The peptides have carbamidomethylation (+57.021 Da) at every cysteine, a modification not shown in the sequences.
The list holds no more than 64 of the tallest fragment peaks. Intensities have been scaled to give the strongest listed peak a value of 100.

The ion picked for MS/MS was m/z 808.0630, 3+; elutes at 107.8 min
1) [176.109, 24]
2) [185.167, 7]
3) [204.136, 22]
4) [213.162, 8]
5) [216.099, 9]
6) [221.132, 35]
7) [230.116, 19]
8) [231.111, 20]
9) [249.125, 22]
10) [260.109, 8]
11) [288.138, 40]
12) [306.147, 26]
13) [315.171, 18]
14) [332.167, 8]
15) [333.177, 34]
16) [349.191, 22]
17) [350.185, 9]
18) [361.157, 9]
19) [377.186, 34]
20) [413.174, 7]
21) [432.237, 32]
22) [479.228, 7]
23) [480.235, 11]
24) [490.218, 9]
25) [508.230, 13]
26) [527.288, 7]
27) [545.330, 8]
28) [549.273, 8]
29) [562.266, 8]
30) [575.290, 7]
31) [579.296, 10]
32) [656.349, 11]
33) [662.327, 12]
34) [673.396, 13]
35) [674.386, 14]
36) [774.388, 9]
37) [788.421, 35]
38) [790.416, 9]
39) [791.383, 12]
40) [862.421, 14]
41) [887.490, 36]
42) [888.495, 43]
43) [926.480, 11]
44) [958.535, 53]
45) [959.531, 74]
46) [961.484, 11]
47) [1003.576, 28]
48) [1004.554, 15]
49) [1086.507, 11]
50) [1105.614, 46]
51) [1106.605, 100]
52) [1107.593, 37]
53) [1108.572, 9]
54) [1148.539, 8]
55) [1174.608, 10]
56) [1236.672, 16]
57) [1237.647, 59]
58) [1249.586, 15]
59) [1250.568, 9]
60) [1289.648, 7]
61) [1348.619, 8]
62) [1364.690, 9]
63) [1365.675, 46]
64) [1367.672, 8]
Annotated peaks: 926.480 y7, 1086.507 y8 +C, 1249.586 y9 +Y, 1348.619 y10 +V, 216.099 b2 +SQ, 549.273 b5 +YGL, 361.157 b3-H2O
Leading candidate: SQYGLPEDAIVYCNFNQLYK
P(correct): 0.90
Chemical formula: C110H160N26O34S
Monoisotopic mass: 2421.1311 Da
Error: +14.9 ppm
Explained intensity: 5%
Protein match: UDP-N-acetylglucosamine--peptide N-acetylglucosaminyltransferase 110 kDa subunit (OGT, O15294)
Precursor neutral mass: 2421.167 Da
Order taken from the database: S1-Q2, Y3-L5, P6-I10, N14-K20

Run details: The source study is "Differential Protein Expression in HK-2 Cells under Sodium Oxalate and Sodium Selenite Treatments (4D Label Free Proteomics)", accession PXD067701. Source organism: Homo sapiens. Conditions of this sample: strain: HK-2; material: cells. Digestion protease: trypsin. Acquisition: HCD on Q Exactive.